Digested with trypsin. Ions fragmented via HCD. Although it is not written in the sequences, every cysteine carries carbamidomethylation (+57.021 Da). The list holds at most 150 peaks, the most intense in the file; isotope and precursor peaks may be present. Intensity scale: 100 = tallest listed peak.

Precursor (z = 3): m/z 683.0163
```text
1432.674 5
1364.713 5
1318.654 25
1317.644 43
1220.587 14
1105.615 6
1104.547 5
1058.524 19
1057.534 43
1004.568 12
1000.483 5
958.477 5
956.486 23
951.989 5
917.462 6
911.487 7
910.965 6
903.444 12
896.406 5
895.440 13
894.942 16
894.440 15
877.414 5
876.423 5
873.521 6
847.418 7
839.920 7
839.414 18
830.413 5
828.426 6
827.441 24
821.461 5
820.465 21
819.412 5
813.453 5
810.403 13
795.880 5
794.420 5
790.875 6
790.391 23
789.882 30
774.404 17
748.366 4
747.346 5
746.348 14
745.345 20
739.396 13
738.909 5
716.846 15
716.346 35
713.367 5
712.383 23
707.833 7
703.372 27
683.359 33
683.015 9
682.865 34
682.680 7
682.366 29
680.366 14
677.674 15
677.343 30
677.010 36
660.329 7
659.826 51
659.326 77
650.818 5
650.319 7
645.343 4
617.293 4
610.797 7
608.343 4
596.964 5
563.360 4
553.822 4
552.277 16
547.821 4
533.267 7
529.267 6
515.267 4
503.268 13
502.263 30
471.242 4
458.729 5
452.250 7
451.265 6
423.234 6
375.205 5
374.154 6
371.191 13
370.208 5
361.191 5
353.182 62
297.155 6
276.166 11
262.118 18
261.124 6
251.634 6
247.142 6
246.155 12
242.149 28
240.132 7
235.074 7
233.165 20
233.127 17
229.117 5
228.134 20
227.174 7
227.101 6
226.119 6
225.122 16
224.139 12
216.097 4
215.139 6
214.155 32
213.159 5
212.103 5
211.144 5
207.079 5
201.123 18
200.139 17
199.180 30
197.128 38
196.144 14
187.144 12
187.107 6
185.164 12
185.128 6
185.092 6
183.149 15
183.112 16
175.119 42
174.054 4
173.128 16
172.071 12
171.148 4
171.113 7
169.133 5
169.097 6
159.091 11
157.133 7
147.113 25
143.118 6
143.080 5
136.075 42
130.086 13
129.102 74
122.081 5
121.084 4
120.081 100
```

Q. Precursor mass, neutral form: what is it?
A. That works out to 2046.027 Da: (m/z − 1.00728) × 3.

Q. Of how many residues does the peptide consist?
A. It contains 16 residues.

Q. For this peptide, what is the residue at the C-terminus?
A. R (arginine).

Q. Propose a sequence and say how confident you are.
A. QLQVFNPYTEFKEFTR [high]

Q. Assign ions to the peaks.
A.
mz,ion
120.08,immonium F
659.33,y10²⁺
353.18,b3-NH3
659.83,y10²⁺ iso1
1057.53,y8
1317.64,y10
136.08,immonium Y
175.12,y1
677.01,precursor-H2O³⁺
716.35,y11²⁺
214.16,a2
677.34,precursor-H2O³⁺ iso1
789.88,y12²⁺
242.15,b2
1318.65,y10 iso1
827.44,b7
712.38,b6-H2O
956.49,y7
228.13,int(QV)
262.12,int(FN)
839.41,y13²⁺
200.14,int(QV-CO)
233.13,int(PY-CO)
225.12,b2-NH3
894.94,y14-H2O²⁺ iso1
552.28,y4
894.44,y14-H2O²⁺
716.85,y11²⁺ iso1
677.67,precursor-H2O³⁺ iso2
1220.59,b10
680.37,y5
895.44,y14-H2O²⁺ iso2
810.40,b7-NH3
224.14,b2-H2O
903.44,y14²⁺
276.17,y2
683.02,precursor³⁺
707.83,y11-NH3²⁺
660.33,y10²⁺ iso2
610.80,y9²⁺
839.92,y13²⁺ iso1
650.32,y10-H2O²⁺
452.25,b4-NH3
451.27,b4-H2O
261.12,int(PY)
247.14,int(VF)
529.27,y8²⁺
423.23,y3
650.82,y10-H2O²⁺ iso1
713.37,b6-NH3
212.10,int(NP)
830.41,y13-H2O²⁺
370.21,b3
121.08,immonium F iso1

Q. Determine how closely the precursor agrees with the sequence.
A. Against the calculated m/z of 683.0143, the error is +2.9 ppm.

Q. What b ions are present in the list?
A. b2, b3, b7 and b10.